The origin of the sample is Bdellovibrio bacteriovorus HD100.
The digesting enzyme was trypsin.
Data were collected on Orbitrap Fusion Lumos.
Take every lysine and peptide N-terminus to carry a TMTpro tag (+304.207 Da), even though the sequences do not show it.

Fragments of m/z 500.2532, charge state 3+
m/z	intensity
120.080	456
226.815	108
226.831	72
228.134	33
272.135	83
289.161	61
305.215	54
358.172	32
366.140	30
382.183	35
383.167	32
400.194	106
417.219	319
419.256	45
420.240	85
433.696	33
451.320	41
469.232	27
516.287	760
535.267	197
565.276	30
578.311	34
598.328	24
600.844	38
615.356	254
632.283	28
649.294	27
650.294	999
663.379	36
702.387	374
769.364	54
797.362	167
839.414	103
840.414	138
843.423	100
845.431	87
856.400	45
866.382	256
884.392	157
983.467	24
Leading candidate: DDDFSVVQNR (confidence 99%)
Bond coverage: 8 of 9 | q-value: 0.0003 | Source protein: Outer membrane protein beta-barrel domain-containing protein (Bd1475, Q6MMZ4) | Position in protein: 48-57 | Protein's organism: Bdellovibrio bacteriovorus | Precursor neutral mass: 1497.738 Da | Order not shown by the fragments: N9-R10
Fragment matches:
mz,ion
120.080,F immonium
228.134,internal-VQ
272.135,y2-NH3
289.161,y2
305.215,cleaved tag
400.194,y3-NH3
417.219,y3
420.240,b1
516.287,y4
535.267,b2
598.328,y5-NH3
615.356,y5
632.283,b3-H2O
650.294,b3
702.387,y6
769.364,a4
797.362,b4
856.400,a5
866.382,b5-H2O
884.392,b5
983.467,b6